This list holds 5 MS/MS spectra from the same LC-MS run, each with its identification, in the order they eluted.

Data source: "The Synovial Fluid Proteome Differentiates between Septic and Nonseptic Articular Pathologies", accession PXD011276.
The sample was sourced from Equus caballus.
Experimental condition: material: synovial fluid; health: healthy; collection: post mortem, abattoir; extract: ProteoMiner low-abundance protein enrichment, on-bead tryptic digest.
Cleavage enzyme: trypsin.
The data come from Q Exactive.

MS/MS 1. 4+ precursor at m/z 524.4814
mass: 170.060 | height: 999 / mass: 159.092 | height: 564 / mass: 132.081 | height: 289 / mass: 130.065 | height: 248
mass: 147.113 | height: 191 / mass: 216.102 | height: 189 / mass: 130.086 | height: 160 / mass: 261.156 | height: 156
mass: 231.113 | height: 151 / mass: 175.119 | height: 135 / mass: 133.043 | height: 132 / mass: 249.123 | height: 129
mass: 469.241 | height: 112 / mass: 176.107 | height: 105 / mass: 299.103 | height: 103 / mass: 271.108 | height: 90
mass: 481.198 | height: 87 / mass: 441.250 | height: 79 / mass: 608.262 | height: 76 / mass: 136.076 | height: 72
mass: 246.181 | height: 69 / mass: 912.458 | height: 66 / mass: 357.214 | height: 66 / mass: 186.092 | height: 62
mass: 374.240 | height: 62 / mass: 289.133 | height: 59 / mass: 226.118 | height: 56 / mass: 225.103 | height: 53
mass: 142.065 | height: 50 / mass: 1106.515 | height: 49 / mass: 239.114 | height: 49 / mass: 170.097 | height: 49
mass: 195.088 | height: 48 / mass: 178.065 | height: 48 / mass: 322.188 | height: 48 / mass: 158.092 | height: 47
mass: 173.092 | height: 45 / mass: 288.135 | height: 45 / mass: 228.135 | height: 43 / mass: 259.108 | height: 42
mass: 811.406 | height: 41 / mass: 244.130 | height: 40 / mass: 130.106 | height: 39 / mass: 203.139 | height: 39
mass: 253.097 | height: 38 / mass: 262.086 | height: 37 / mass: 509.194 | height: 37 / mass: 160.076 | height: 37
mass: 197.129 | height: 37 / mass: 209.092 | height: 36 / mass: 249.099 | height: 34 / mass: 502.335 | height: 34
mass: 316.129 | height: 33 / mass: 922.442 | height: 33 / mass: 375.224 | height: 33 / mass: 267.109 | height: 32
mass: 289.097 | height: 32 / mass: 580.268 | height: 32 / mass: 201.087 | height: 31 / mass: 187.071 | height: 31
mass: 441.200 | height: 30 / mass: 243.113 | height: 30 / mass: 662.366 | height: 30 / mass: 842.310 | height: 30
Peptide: WEFTC[Carbamidomethyl]QHGEEEC[Carbamidomethyl]KLNK 0.90
What each peak is:
mass: 170.060 | height: 999 | annotation: ? / mass: 159.092 | height: 564 | annotation: immonium W / mass: 132.081 | height: 289 | annotation: ? / mass: 130.065 | height: 248 | annotation: ?
mass: 147.113 | height: 191 | annotation: y1 / mass: 216.102 | height: 189 | annotation: ? / mass: 130.086 | height: 160 | annotation: y1-NH3 / mass: 261.156 | height: 156 | annotation: y2
mass: 231.113 | height: 151 | annotation: ? / mass: 175.119 | height: 135 | annotation: ? / mass: 133.043 | height: 132 | annotation: immonium C(cam) / mass: 249.123 | height: 129 | annotation: ?
mass: 469.241 | height: 112 | annotation: ? / mass: 176.107 | height: 105 | annotation: ? / mass: 299.103 | height: 103 | annotation: ? / mass: 271.108 | height: 90 | annotation: ?
mass: 481.198 | height: 87 | annotation: ? / mass: 441.250 | height: 79 | annotation: ? / mass: 608.262 | height: 76 | annotation: ? / mass: 136.076 | height: 72 | annotation: ?
mass: 246.181 | height: 69 | annotation: ? / mass: 912.458 | height: 66 | annotation: ? / mass: 357.214 | height: 66 | annotation: y3-NH3 / mass: 186.092 | height: 62 | annotation: ?
mass: 374.240 | height: 62 | annotation: y3 / mass: 289.133 | height: 59 | annotation: ? / mass: 226.118 | height: 56 | annotation: ? / mass: 225.103 | height: 53 | annotation: ?
mass: 142.065 | height: 50 | annotation: ? / mass: 1106.515 | height: 49 | annotation: y9 / mass: 239.114 | height: 49 | annotation: ? / mass: 170.097 | height: 49 | annotation: ?
mass: 195.088 | height: 48 | annotation: ? / mass: 178.065 | height: 48 | annotation: ? / mass: 322.188 | height: 48 | annotation: ? / mass: 158.092 | height: 47 | annotation: ?
mass: 173.092 | height: 45 | annotation: ? / mass: 288.135 | height: 45 | annotation: a2 / mass: 228.135 | height: 43 | annotation: ? / mass: 259.108 | height: 42 | annotation: ?
mass: 811.406 | height: 41 | annotation: ? / mass: 244.130 | height: 40 | annotation: y2-NH3 / mass: 130.106 | height: 39 | annotation: ? / mass: 203.139 | height: 39 | annotation: ?
mass: 253.097 | height: 38 | annotation: ? / mass: 262.086 | height: 37 | annotation: ? / mass: 509.194 | height: 37 | annotation: ? / mass: 160.076 | height: 37 | annotation: ?
mass: 197.129 | height: 37 | annotation: ? / mass: 209.092 | height: 36 | annotation: ? / mass: 249.099 | height: 34 | annotation: ? / mass: 502.335 | height: 34 | annotation: y4
mass: 316.129 | height: 33 | annotation: b2 / mass: 922.442 | height: 33 | annotation: ? / mass: 375.224 | height: 33 | annotation: ? / mass: 267.109 | height: 32 | annotation: ?
mass: 289.097 | height: 32 | annotation: ? / mass: 580.268 | height: 32 | annotation: ? / mass: 201.087 | height: 31 | annotation: ? / mass: 187.071 | height: 31 | annotation: ?
mass: 441.200 | height: 30 | annotation: ? / mass: 243.113 | height: 30 | annotation: ? / mass: 662.366 | height: 30 | annotation: y5 / mass: 842.310 | height: 30 | annotation: ?

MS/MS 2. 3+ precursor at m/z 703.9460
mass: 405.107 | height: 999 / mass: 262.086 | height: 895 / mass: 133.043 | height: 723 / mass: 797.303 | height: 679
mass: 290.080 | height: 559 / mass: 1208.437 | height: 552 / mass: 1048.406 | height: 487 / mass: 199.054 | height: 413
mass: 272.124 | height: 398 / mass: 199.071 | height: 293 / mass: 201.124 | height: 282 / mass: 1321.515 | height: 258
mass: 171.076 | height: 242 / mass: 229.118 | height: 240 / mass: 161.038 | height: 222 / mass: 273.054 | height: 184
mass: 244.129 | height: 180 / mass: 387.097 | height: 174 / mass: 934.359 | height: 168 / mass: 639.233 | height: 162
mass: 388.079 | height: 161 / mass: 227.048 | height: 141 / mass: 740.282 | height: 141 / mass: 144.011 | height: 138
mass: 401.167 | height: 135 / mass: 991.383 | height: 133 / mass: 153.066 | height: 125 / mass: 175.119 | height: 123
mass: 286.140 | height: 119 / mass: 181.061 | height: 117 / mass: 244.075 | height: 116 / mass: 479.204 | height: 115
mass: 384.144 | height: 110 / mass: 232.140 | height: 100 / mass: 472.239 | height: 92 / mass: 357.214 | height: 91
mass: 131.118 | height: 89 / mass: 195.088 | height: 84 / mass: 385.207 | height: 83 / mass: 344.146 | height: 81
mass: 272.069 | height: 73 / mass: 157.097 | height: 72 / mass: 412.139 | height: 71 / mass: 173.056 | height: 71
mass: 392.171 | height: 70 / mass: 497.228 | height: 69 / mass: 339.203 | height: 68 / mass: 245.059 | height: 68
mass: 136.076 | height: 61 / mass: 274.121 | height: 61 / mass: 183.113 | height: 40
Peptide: C[Carbamidomethyl]EDLDGVIC[Carbamidomethyl]GGHGTC[Carbamidomethyl]SC[Carbamidomethyl]GR 0.99
What each peak is:
mass: 405.107 | height: 999 | annotation: b3 / mass: 262.086 | height: 895 | annotation: a2 / mass: 133.043 | height: 723 | annotation: a1 / mass: 797.303 | height: 679 | annotation: y7
mass: 290.080 | height: 559 | annotation: b2 / mass: 1208.437 | height: 552 | annotation: y11 / mass: 1048.406 | height: 487 | annotation: y10 / mass: 199.054 | height: 413 | annotation: ?
mass: 272.124 | height: 398 | annotation: internal DGV / mass: 199.071 | height: 293 | annotation: ? / mass: 201.124 | height: 282 | annotation: internal DL-CO / mass: 1321.515 | height: 258 | annotation: y12
mass: 171.076 | height: 242 | annotation: ? / mass: 229.118 | height: 240 | annotation: internal DL / mass: 161.038 | height: 222 | annotation: ? / mass: 273.054 | height: 184 | annotation: ?
mass: 244.129 | height: 180 | annotation: ? / mass: 387.097 | height: 174 | annotation: b3-H2O / mass: 934.359 | height: 168 | annotation: y8 / mass: 639.233 | height: 162 | annotation: y5
mass: 388.079 | height: 161 | annotation: ? / mass: 227.048 | height: 141 | annotation: ? / mass: 740.282 | height: 141 | annotation: y6 / mass: 144.011 | height: 138 | annotation: ?
mass: 401.167 | height: 135 | annotation: internal DLDG / mass: 991.383 | height: 133 | annotation: y9 / mass: 153.066 | height: 125 | annotation: ? / mass: 175.119 | height: 123 | annotation: y1
mass: 286.140 | height: 119 | annotation: internal LDG / mass: 181.061 | height: 117 | annotation: ? / mass: 244.075 | height: 116 | annotation: ? / mass: 479.204 | height: 115 | annotation: y4
mass: 384.144 | height: 110 | annotation: ? / mass: 232.140 | height: 100 | annotation: y2 / mass: 472.239 | height: 92 | annotation: ? / mass: 357.214 | height: 91 | annotation: ?
mass: 131.118 | height: 89 | annotation: ? / mass: 195.088 | height: 84 | annotation: internal GH / mass: 385.207 | height: 83 | annotation: internal LDGV / mass: 344.146 | height: 81 | annotation: internal DLD
mass: 272.069 | height: 73 | annotation: b2-H2O / mass: 157.097 | height: 72 | annotation: internal GV / mass: 412.139 | height: 71 | annotation: internal C[Carbamidomethyl]GGH / mass: 173.056 | height: 71 | annotation: internal DG
mass: 392.171 | height: 70 | annotation: y3 / mass: 497.228 | height: 69 | annotation: ? / mass: 339.203 | height: 68 | annotation: ? / mass: 245.059 | height: 68 | annotation: ?
mass: 136.076 | height: 61 | annotation: ? / mass: 274.121 | height: 61 | annotation: internal IC[Carbamidomethyl] / mass: 183.113 | height: 40 | annotation: ?

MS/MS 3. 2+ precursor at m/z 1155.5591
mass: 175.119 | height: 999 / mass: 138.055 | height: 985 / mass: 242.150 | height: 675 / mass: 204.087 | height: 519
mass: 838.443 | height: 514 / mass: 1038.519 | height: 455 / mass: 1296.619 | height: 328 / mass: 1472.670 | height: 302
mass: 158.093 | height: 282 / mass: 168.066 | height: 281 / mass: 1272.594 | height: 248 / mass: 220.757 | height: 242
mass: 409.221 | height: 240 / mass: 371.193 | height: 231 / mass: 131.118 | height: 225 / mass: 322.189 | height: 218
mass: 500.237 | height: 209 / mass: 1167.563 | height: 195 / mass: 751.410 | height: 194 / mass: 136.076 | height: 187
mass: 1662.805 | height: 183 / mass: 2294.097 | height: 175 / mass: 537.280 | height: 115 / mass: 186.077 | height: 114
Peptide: LQEEMVQREEAESTLQSFR 0.99
What each peak is:
mass: 175.119 | height: 999 | annotation: y1 / mass: 138.055 | height: 985 | annotation: ? / mass: 242.150 | height: 675 | annotation: b2 / mass: 204.087 | height: 519 | annotation: ?
mass: 838.443 | height: 514 | annotation: y7 / mass: 1038.519 | height: 455 | annotation: y9 / mass: 1296.619 | height: 328 | annotation: y11 / mass: 1472.670 | height: 302 | annotation: b12
mass: 158.093 | height: 282 | annotation: y1-NH3 / mass: 168.066 | height: 281 | annotation: ? / mass: 1272.594 | height: 248 | annotation: b10 / mass: 220.757 | height: 242 | annotation: ?
mass: 409.221 | height: 240 | annotation: y3 / mass: 371.193 | height: 231 | annotation: b3 / mass: 131.118 | height: 225 | annotation: ? / mass: 322.189 | height: 218 | annotation: y2
mass: 500.237 | height: 209 | annotation: b4 / mass: 1167.563 | height: 195 | annotation: y10 / mass: 751.410 | height: 194 | annotation: y6 / mass: 136.076 | height: 187 | annotation: ?
mass: 1662.805 | height: 183 | annotation: y14-NH3 / mass: 2294.097 | height: 175 | annotation: ? / mass: 537.280 | height: 115 | annotation: y4 / mass: 186.077 | height: 114 | annotation: ?

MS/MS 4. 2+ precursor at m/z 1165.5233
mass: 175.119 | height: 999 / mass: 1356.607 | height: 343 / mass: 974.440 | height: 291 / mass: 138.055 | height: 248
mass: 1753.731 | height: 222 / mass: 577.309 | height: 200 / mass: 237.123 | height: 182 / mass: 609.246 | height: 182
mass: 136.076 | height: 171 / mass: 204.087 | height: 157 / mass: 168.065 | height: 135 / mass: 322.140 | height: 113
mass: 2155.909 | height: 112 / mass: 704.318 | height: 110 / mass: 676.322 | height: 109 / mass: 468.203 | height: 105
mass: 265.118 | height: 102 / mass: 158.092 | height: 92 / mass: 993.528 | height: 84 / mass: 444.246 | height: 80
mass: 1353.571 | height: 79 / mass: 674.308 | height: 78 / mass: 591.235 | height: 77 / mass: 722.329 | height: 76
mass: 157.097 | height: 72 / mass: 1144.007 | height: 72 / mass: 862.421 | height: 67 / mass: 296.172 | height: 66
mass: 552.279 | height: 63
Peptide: TYGVRPSSETYDVYC[Carbamidomethyl]YVDR 0.90
What each peak is:
mass: 175.119 | height: 999 | annotation: y1 / mass: 1356.607 | height: 343 | annotation: b12 / mass: 974.440 | height: 291 | annotation: y7 / mass: 138.055 | height: 248 | annotation: ?
mass: 1753.731 | height: 222 | annotation: y14 / mass: 577.309 | height: 200 | annotation: b5 / mass: 237.123 | height: 182 | annotation: a2 / mass: 609.246 | height: 182 | annotation: ?
mass: 136.076 | height: 171 | annotation: immonium Y / mass: 204.087 | height: 157 | annotation: ? / mass: 168.065 | height: 135 | annotation: ? / mass: 322.140 | height: 113 | annotation: b3
mass: 2155.909 | height: 112 | annotation: ? / mass: 704.318 | height: 110 | annotation: ? / mass: 676.322 | height: 109 | annotation: ? / mass: 468.203 | height: 105 | annotation: ?
mass: 265.118 | height: 102 | annotation: b2 / mass: 158.092 | height: 92 | annotation: y1-NH3 / mass: 993.528 | height: 84 | annotation: ? / mass: 444.246 | height: 80 | annotation: ?
mass: 1353.571 | height: 79 | annotation: y10 / mass: 674.308 | height: 78 | annotation: ? / mass: 591.235 | height: 77 | annotation: ? / mass: 722.329 | height: 76 | annotation: ?
mass: 157.097 | height: 72 | annotation: internal GV / mass: 1144.007 | height: 72 | annotation: ? / mass: 862.421 | height: 67 | annotation: ? / mass: 296.172 | height: 66 | annotation: ?
mass: 552.279 | height: 63 | annotation: y4

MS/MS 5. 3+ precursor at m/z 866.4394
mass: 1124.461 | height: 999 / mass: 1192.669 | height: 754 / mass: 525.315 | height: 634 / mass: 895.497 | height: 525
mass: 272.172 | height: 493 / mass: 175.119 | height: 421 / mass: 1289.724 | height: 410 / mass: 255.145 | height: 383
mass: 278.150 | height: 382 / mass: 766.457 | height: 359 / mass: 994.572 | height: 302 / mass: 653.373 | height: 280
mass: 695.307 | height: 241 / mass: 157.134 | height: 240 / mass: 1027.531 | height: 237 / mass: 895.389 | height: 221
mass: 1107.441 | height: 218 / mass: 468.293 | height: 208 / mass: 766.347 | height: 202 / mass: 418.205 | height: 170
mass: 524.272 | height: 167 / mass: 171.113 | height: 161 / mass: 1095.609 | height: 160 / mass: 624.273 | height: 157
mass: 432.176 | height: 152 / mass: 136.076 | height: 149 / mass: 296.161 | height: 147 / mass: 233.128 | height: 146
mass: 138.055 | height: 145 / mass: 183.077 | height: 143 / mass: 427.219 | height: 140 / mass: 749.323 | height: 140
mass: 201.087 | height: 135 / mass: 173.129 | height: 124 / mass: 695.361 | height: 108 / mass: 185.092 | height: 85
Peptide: AIPPNNSNAAENDPPTVELQGPVPR 0.90
What each peak is:
mass: 1124.461 | height: 999 | annotation: ? / mass: 1192.669 | height: 754 | annotation: y11 / mass: 525.315 | height: 634 | annotation: y5 / mass: 895.497 | height: 525 | annotation: y8
mass: 272.172 | height: 493 | annotation: y2 / mass: 175.119 | height: 421 | annotation: y1 / mass: 1289.724 | height: 410 | annotation: y12 / mass: 255.145 | height: 383 | annotation: y2-NH3
mass: 278.150 | height: 382 | annotation: internal PPT-H2O / mass: 766.457 | height: 359 | annotation: y7 / mass: 994.572 | height: 302 | annotation: y9 / mass: 653.373 | height: 280 | annotation: y6
mass: 695.307 | height: 241 | annotation: ? / mass: 157.134 | height: 240 | annotation: a2 / mass: 1027.531 | height: 237 | annotation: ? / mass: 895.389 | height: 221 | annotation: ?
mass: 1107.441 | height: 218 | annotation: ? / mass: 468.293 | height: 208 | annotation: y4 / mass: 766.347 | height: 202 | annotation: ? / mass: 418.205 | height: 170 | annotation: ?
mass: 524.272 | height: 167 | annotation: internal PPTVE / mass: 171.113 | height: 161 | annotation: ? / mass: 1095.609 | height: 160 | annotation: y10 / mass: 624.273 | height: 157 | annotation: internal PPNNSN
mass: 432.176 | height: 152 | annotation: ? / mass: 136.076 | height: 149 | annotation: ? / mass: 296.161 | height: 147 | annotation: internal PPT / mass: 233.128 | height: 146 | annotation: ?
mass: 138.055 | height: 145 | annotation: ? / mass: 183.077 | height: 143 | annotation: internal AE-H2O / mass: 427.219 | height: 140 | annotation: internal PTVE / mass: 749.323 | height: 140 | annotation: ?
mass: 201.087 | height: 135 | annotation: internal AE / mass: 173.129 | height: 124 | annotation: ? / mass: 695.361 | height: 108 | annotation: ? / mass: 185.092 | height: 85 | annotation: ?